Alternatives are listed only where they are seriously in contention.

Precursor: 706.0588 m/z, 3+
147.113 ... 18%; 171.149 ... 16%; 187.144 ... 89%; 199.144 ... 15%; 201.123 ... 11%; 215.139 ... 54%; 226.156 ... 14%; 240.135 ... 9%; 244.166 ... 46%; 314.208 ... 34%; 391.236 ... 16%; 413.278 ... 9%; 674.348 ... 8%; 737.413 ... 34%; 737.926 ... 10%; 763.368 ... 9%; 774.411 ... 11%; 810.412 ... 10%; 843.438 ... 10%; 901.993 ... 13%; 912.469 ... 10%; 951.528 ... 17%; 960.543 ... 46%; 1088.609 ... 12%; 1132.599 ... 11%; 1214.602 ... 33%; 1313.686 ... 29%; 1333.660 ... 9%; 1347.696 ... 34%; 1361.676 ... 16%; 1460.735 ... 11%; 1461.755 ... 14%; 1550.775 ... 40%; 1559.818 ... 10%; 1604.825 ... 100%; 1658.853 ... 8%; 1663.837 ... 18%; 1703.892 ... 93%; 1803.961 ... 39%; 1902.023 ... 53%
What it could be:
- TIVVVGTVTDDNRLLEFPK: confident
PTMs: none
Formula: C95H158N24O30
Error: -1.4 ppm
Bond coverage: 9 of 18
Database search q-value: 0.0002
Protein: Large ribosomal subunit protein eL18 (RPL18, A0A1D8PK43)
Protein positions: 80-98
Protein's organism: Candida albicans
Measured neutral mass: 2115.155 Da
Residues whose order the peaks leave open: T1-I2, T7-V8, T9-E16
Peak assignments: 147.11 y1, 244.17 y2, 391.24 y3, 1347.70 y11, 674.35 y11++, 774.41 y13++, 1604.83 y14, 1703.89 y15, 901.99 y16++, 1902.02 y17, 951.53 y17++, 215.14 b2, 314.21 b3, 413.28 b4, 226.16 y2-H2O, 843.44 y15-H2O++, 187.14 a2, 171.15 internal VV-CO, 199.14 internal VV, 201.12 internal TV

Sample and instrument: Sample species: Candida albicans. The study develops mass spectrometry and bioinformatics pipelines to detect low-level amino acid misincorporation across the Candida albicans proteome. It compares a wild-type strain with an engineered strain that misincorporates leucine at high levels at CUG codons. Each lysate was split into 8 gel fractions, and the fractions were reinjected using exclusion lists. Conditions of this sample: strain: T0; genotype: wild type; material: cells; medium: YPD; time: exponential phase (OD 1.0-1.5). Protease used: trypsin. The instrument was Q Exactive.